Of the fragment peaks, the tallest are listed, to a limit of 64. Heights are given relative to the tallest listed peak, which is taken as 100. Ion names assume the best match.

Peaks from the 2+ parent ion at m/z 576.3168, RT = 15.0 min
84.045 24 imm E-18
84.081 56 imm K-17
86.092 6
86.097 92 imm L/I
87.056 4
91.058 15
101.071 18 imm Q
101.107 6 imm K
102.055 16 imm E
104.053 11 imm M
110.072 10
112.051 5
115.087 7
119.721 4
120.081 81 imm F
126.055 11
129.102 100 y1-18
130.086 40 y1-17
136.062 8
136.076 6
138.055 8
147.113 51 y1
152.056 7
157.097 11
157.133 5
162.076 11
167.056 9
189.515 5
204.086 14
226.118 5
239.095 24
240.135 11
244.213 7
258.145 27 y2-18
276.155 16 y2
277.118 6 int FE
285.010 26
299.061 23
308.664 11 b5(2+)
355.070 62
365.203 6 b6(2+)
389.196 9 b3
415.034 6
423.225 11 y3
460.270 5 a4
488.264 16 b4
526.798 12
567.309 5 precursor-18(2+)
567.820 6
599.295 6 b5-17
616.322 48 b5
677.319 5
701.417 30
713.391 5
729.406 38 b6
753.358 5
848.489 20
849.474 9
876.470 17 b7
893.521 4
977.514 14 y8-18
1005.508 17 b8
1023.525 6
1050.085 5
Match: RTMVQLFEK (very strong, 99%)
Modified residues: none
Molecular formula: C51H86N14O14S
Precursor error: +1.9 ppm
Share of listed intensity explained: 64%
Cleavages seen: 6 of 8
Taxon: Homo sapiens
Observed mass: 1150.619 Da
Order not fixed by the main ion series: R1-M3

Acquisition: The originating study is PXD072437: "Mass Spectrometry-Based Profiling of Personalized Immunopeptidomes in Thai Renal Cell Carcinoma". The sample comes from Homo sapiens. Sample conditions: material: kidney tumour tissue; clinical group: renal cell carcinoma; extract: HLA class I immunopeptides (W6/32 immunoprecipitation); fraction: 4. Note that the peptides were measured with no protease digestion. Instrument of acquisition: Q Exactive HF.